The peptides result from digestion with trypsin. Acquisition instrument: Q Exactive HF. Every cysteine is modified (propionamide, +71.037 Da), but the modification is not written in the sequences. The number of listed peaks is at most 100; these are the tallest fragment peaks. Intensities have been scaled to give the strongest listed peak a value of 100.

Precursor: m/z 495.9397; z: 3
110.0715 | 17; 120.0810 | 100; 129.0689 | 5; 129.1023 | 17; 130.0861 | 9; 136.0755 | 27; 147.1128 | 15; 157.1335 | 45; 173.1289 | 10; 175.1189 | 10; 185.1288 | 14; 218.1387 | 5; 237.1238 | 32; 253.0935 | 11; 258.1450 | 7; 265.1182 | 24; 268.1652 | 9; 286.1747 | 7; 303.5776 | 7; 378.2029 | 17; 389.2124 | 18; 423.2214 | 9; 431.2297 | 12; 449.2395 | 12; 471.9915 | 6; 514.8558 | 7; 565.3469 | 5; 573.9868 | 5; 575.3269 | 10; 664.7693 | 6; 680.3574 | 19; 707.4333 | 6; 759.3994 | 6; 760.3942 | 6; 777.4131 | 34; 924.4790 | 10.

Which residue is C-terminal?
It is lysine (K).

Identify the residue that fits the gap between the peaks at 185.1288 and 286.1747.
A difference of 101.0459 is observed; it matches threonine (T), residue mass 101.0477.

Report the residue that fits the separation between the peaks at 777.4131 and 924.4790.
The interval measures 147.0659 and matches phenylalanine (F), residue mass 147.0684.

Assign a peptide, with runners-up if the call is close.
AITYLFPSGLFEK [0.99]

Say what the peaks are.
147.11 y1+ +K, 423.22 y3+ +FE, 680.36 y6+ +SGL, 777.41 y7+ +P, 389.21 y7++, 924.48 y8+ +F, 185.13 b2+ +AI, 286.17 b3+ +T, 449.24 b4+ +Y, 129.10 y1-H2O+, 130.09 y1-NH3+, 258.15 y2-H2O+, 575.33 y5-H2O+, 759.40 y7-H2O+, 760.39 y7-NH3+, 268.17 b3-H2O+, 431.23 b4-H2O+, 157.13 a2+, 237.12 internal TY-CO, 265.12 internal TY, 378.20 internal ITY, 120.08 immonium F, 136.08 immonium Y